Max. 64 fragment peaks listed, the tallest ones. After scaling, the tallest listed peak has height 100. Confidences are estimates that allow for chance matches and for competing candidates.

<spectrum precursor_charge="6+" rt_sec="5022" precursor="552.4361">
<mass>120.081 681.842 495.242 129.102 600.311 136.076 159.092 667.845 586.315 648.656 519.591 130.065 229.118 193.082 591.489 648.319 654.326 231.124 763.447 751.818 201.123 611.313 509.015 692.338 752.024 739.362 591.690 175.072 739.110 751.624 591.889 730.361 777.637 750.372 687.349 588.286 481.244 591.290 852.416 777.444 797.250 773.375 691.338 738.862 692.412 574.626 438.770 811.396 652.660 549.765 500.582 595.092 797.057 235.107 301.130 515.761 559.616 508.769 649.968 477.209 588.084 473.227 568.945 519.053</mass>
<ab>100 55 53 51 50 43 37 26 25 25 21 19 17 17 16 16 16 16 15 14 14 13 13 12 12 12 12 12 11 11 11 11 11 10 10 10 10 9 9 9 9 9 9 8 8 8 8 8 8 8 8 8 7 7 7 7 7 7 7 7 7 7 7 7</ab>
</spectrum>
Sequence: DSNSRRATTPLYHGFKEVEENWSKHFSS
Confidence: firm
Modifications: none | Chemical formula: C145H213N43O47 | Monoisotopic mass: 3308.5599 Da | Precursor mass error: +3.9 ppm | Matched intensity: 53% | Cleavages seen: 15 of 27
Matched peaks:
120.081  Imm-F
681.842  b12^2
495.242  b9^2
600.311  b11^2
136.076  Imm-Y
159.092  Imm-W
519.591  b14^3
229.118  int EV
193.082  y2
654.326  b17^3
201.123  int EV-CO
611.313  b16^3
692.338  y6
175.072  a2
730.361  b19^3
750.372  b13^2
687.349  b18^3
852.416  b15^2
773.375  b20^3
811.396  b21^3
500.582  b13^3
235.107  int FS
301.130  int YH
649.968  y16^3
477.209  y4

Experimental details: Peptides were produced with Asp-N as the protease. Note that the data were acquired on Orbitrap Exploris 480 with HCD fragmentation.